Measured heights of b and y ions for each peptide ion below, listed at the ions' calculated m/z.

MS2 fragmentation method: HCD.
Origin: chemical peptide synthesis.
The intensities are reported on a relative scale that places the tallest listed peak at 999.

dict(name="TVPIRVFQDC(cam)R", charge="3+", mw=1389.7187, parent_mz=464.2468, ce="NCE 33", mass_to_charge=np.array([175.119, 201.123, 335.150, 450.177, 490.740, 547.282, 578.235, 595.809, 725.304, 824.372]), RelativeIntensity=np.array([106, 241, 999, 70, 92, 204, 36, 925, 44, 67]), assignment=["y1+", "b2+", "y2+", "y3+", "y7++", "y8++", "y4+", "y9++", "y5+", "y6+"])

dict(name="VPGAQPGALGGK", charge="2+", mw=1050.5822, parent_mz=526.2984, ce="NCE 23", mass_to_charge=np.array([147.113, 197.128, 204.134, 254.150, 261.156, 325.187, 364.208, 374.240, 428.238, 453.246, 476.764, 502.298, 550.298, 599.351, 678.357, 727.410, 791.441, 798.447, 848.462, 855.468, 905.484, 952.521]), RelativeIntensity=np.array([9, 54, 7, 10, 19, 36, 5, 9, 6, 84, 999, 4, 2, 145, 7, 34, 12, 14, 5, 105, 7, 21]), assignment=["y1+", "b2+", "y2+", "b3+", "y3+", "b4+", "y8++", "y4+", "y10++", "b5+", "y11++", "y6+", "b6+", "y7+", "b8+", "y8+", "b9+", "y9+", "b10+", "y10+", "b11+", "y11+"])

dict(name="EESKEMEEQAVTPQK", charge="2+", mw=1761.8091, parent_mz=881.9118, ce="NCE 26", mass_to_charge=np.array([147.113, 372.224, 473.272, 474.219, 572.340, 603.262, 643.377, 696.303, 709.353, 734.303, 752.869, 771.436, 817.391, 863.345, 900.479, 992.388, 1029.521, 1120.446, 1160.562, 1191.483, 1289.604, 1290.552, 1391.599]), RelativeIntensity=np.array([71, 999, 609, 52, 74, 147, 126, 59, 166, 108, 571, 154, 102, 87, 128, 77, 243, 77, 309, 74, 275, 302, 390]), assignment=["y1+", "y3+", "y4+", "b4+", "y5+", "b5+", "y6+", "b12++", "y12++", "b6+", "y13++", "y7+", "y14++", "b7+", "y8+", "b8+", "y9+", "b9+", "y10+", "b10+", "y11+", "b11+", "b12+"])

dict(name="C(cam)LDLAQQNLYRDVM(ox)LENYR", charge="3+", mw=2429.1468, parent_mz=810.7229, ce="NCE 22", mass_to_charge=np.array([175.119, 274.122, 389.149, 502.233, 573.270, 581.268, 606.296, 687.827, 688.343, 694.352, 701.329, 744.369, 745.856, 795.391, 801.391, 829.387, 841.387, 865.420, 868.908, 929.449, 964.968, 1021.510, 1079.023, 1135.565]), RelativeIntensity=np.array([13, 200, 254, 102, 111, 16, 61, 86, 80, 28, 52, 29, 57, 58, 354, 18, 100, 224, 28, 538, 653, 342, 999, 23]), assignment=["y1+", "b2+", "b3+", "b4+", "b5+", "y4+", "y9++", "y10++", "b11++", "y5+", "b6+", "y11++", "b12++", "b13++", "y12++", "b7+", "y6+", "y13++", "b14++", "y14++", "y15++", "y16++", "y17++", "y18++"])

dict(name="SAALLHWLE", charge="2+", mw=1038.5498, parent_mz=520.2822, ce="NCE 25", mass_to_charge=np.array([148.060, 159.076, 230.114, 261.145, 343.198, 390.214, 405.729, 441.248, 446.756, 447.224, 456.282, 476.766, 584.283, 593.341, 697.367, 779.420, 810.451, 881.488, 892.504, 952.525]), RelativeIntensity=np.array([635, 993, 625, 107, 171, 75, 38, 174, 40, 79, 36, 28, 250, 114, 495, 293, 408, 999, 435, 40]), assignment=["y1+", "b2+", "b3+", "y2+", "b4+", "b7++", "y6++", "y7++", "b8++", "y3+", "b5+", "y8++", "y4+", "b6+", "y5+", "b7+", "y6+", "y7+", "b8+", "y8+"])

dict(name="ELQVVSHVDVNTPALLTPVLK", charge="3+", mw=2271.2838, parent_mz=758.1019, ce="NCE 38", mass_to_charge=np.array([147.113, 243.134, 260.197, 359.265, 371.193, 456.318, 470.261, 476.315, 557.366, 569.329, 656.361, 670.450, 783.534, 793.420, 854.571, 892.489, 951.624, 1007.516, 1106.584, 1220.627, 1321.675]), RelativeIntensity=np.array([234, 98, 319, 50, 234, 999, 77, 102, 290, 44, 41, 224, 223, 84, 174, 52, 396, 153, 101, 77, 50]), assignment=["y1+", "b2+", "y2+", "y3+", "b3+", "y4+", "b4+", "y9++", "y5+", "b5+", "b6+", "y6+", "y7+", "b7+", "y8+", "b8+", "y9+", "b9+", "b10+", "b11+", "b12+"])

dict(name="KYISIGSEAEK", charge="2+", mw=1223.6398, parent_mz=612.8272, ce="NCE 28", mass_to_charge=np.array([147.113, 276.155, 292.166, 347.193, 405.250, 439.735, 467.248, 475.253, 476.235, 492.282, 539.774, 548.780, 563.267, 605.366, 620.289, 662.387, 733.373, 749.419, 820.405, 878.462, 933.489, 949.499, 1078.542, 1096.552]), RelativeIntensity=np.array([238, 94, 387, 183, 399, 7, 10, 33, 47, 81, 7, 16, 79, 179, 659, 23, 237, 19, 913, 70, 999, 82, 145, 751]), assignment=["y1+", "y2+", "b2+", "y3+", "b3+", "b8++", "y9++", "b9++", "y4+", "b4+", "b10++", "y10++", "y5+", "b5+", "y6+", "b6+", "y7+", "b7+", "y8+", "b8+", "y9+", "b9+", "b10+", "y10+"])

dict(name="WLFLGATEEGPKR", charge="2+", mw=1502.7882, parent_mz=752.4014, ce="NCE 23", mass_to_charge=np.array([175.119, 300.171, 400.267, 447.239, 457.288, 472.743, 529.285, 560.323, 586.331, 602.820, 617.345, 659.362, 688.382, 715.373, 789.429, 816.421, 887.458, 918.472, 944.480, 1047.515, 1057.564, 1204.632, 1329.684]), RelativeIntensity=np.array([104, 552, 35, 483, 161, 24, 113, 130, 93, 999, 77, 186, 103, 111, 38, 249, 224, 32, 975, 45, 447, 550, 27]), assignment=["y1+", "b2+", "y3+", "b3+", "y4+", "y9++", "y10++", "b4+", "y5+", "y11++", "b5+", "y12++", "b6+", "y6+", "b7+", "y7+", "y8+", "b8+", "y9+", "b9+", "y10+", "y11+", "b12+"])

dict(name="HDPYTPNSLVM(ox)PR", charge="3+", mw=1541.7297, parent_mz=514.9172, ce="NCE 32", mass_to_charge=np.array([175.119, 253.093, 259.641, 272.172, 350.146, 419.207, 465.247, 513.209, 518.276, 614.257, 631.360, 718.392, 825.353, 832.435, 929.487]), RelativeIntensity=np.array([135, 983, 43, 213, 35, 276, 196, 379, 999, 559, 247, 431, 83, 272, 119]), assignment=["y1+", "b2+", "y4++", "y2+", "b3+", "y3+", "y8++", "b4+", "y4+", "b5+", "y5+", "y6+", "b7+", "y7+", "y8+"])